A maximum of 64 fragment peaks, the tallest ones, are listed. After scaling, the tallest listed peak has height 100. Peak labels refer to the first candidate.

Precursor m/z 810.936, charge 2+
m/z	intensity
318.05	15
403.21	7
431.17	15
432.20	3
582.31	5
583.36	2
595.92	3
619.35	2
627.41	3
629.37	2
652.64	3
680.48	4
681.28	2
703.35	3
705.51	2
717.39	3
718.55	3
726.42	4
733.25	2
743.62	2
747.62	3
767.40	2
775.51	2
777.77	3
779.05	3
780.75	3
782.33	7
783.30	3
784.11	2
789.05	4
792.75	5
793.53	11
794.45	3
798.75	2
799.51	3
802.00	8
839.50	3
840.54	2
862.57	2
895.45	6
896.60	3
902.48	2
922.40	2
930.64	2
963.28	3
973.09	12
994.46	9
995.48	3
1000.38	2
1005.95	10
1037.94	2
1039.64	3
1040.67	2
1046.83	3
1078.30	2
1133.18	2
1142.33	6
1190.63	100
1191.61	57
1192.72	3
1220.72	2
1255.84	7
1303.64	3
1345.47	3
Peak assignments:
* 582.31 = y4
* 681.28 = y5 +V
* 782.33 = y6 +T
* 895.45 = y7 +I
* 994.46 = y8 +V
* 1190.63 = y10 +PV
* 595.92 = y10(2+)
* 318.05 = b3 +GM(+15.99)L
* 431.17 = b4 +I
* 627.41 = b6 +PV
* 726.42 = b7 +V
* 839.50 = b8 +I
* 1039.64 = b10 +TV
* 403.21 = a4
* 802.00 = prec-18(2+)
* 432.20 = b4+i
* 583.36 = y4+i
* 783.30 = y6+i
* 840.54 = b8+i
* 896.60 = y7+i
* 995.48 = y8+i
* 1040.67 = b10+i
* 1191.61 = y10+i
Proposed sequence: GM(+15.99)LIPVVITVYEDR, 0.50; or GM(+15.99)IIPVVITVYEDR, 0.50

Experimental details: Enzymatic digestion was performed using trypsin. Which instrument and fragmentation? LTQ Orbitrap Velos and CID. Fragment m/z values are accurate only to about 0.5.